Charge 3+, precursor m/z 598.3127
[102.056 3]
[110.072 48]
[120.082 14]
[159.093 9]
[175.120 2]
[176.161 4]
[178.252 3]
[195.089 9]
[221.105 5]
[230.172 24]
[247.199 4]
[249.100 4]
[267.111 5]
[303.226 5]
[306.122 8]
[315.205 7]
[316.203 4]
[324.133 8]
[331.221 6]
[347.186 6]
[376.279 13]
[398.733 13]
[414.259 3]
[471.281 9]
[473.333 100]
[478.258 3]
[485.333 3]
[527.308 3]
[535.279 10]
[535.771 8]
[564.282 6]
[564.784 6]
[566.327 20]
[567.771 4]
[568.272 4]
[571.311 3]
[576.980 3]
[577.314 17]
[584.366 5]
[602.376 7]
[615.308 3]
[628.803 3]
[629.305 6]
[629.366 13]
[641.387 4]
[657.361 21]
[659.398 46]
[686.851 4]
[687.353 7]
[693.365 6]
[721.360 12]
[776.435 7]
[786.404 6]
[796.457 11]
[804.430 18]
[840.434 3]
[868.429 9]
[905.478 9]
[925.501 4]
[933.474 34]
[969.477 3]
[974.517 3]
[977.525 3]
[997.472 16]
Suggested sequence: [+229.1629]-TM[+15.9949]GWFEHGEPK[+229.1629] - almost certain, 99%
PTMs: a TMT 6/10/11-plex tag on the N-terminus, oxidation on M2 and a TMT 6/10/11-plex tag on K11
Formula: C76[13C]8H123N17[15N]2O22S
Monoisotopic mass: 1791.9020 Da
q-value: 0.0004
Order not shown by the fragments: none
Ion assignments:
[102.056 3] (immonium E)
[110.072 48] (immonium H)
[120.082 14] (immonium F)
[159.093 9] (immonium W)
[175.120 2] (?)
[176.161 4] (?)
[178.252 3] (?)
[195.089 9] (int. HG)
[221.105 5] (?)
[230.172 24] (cleaved tag)
[247.199 4] (?)
[249.100 4] (int. EH-H2O)
[267.111 5] (int. EH)
[303.226 5] (a1)
[306.122 8] (int. EHG-H2O)
[315.205 7] (?)
[316.203 4] (?)
[324.133 8] (int. EHG)
[331.221 6] (b1)
[347.186 6] (?)
[376.279 13] (y1)
[398.733 13] (y5^2)
[414.259 3] (b2-CH4SO)
[471.281 9] (b3-CH4SO)
[473.333 100] (y2)
[478.258 3] (b2)
[485.333 3] (?)
[527.308 3] (?)
[535.279 10] (b3)
[535.771 8] (?)
[564.282 6] (?)
[564.784 6] (?)
[566.327 20] (?)
[567.771 4] (b7^2)
[568.272 4] (b7^2 13C)
[571.311 3] (?)
[576.980 3] (prec-CH4SO^3)
[577.314 17] (?)
[584.366 5] (y3-H2O)
[602.376 7] (y3)
[615.308 3] (?)
[628.803 3] (?)
[629.305 6] (?)
[629.366 13] (?)
[641.387 4] (y4-H2O)
[657.361 21] (b4-CH4SO)
[659.398 46] (y4)
[686.851 4] (?)
[687.353 7] (?)
[693.365 6] (a4)
[721.360 12] (b4)
[776.435 7] (?)
[786.404 6] (?)
[796.457 11] (y5)
[804.430 18] (b5-CH4SO)
[840.434 3] (a5)
[868.429 9] (b5)
[905.478 9] (?)
[925.501 4] (y6)
[933.474 34] (b6-CH4SO)
[969.477 3] (a6)
[974.517 3] (?)
[977.525 3] (?)
[997.472 16] (b6)

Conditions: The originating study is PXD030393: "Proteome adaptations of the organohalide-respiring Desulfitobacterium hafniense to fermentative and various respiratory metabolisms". The specimen is from Desulfitobacterium hafniense DCB-2. Recorded for this sample: strain: DCB-2; material: cells; extract: OFF-Gel peptide fraction; fraction: 04. The digest was prepared with trypsin. These are HCD spectra acquired on Orbitrap Fusion Lumos.